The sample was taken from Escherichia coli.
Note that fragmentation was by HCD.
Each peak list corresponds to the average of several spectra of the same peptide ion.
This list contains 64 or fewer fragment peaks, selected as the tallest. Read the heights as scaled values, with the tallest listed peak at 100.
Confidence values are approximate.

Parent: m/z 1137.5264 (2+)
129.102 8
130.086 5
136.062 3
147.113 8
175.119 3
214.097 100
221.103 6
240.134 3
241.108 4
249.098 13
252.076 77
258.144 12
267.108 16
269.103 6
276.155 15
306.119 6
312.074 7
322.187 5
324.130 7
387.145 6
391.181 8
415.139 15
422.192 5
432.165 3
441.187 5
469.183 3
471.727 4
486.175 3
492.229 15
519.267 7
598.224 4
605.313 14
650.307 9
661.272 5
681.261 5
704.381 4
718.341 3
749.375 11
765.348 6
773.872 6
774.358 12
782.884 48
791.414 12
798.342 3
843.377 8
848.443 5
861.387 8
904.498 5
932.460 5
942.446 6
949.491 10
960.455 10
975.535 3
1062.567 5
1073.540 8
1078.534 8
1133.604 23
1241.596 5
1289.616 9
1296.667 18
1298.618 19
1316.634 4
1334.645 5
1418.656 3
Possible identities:
  IAT[+79.9663]VY[+79.9663]RNYASAISVLTDEK, likely, 65%
  IAT[+79.9663]VYRNY[+79.9663]ASAISVLTDEK, unlikely, 30%
Same sequence; the site is what is uncertain.
Explained peaks (top candidate): 1133.604 [y11]; 1296.667 [y12]; 276.155 [y2]; 492.229 [y4]; 605.313 [y5]; 258.144 [y2-H2O]; 791.414 [y7]; 147.113 [y1]; 391.181 [y3]; 129.102 [y1-H2O]; 942.446 [b16^2]; 130.086 [y1-NH3]; 904.498 [y8]; 1062.567 [y10]; 704.381 [y6]; 975.535 [y9]